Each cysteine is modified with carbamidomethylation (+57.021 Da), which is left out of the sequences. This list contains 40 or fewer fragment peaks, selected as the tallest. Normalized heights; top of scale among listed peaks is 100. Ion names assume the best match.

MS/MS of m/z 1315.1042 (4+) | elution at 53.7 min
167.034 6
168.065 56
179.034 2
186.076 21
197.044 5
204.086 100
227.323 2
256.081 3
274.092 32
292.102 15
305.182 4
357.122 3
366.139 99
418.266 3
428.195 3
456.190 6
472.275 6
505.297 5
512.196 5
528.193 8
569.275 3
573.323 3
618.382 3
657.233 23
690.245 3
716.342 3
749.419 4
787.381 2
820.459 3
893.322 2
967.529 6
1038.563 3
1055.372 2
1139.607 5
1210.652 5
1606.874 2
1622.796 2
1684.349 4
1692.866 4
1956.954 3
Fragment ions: none
Leading candidate: no peptide assigned
Precursor neutral mass: 5256.388 Da

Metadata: Protease used: trypsin. The fragments were produced by HCD.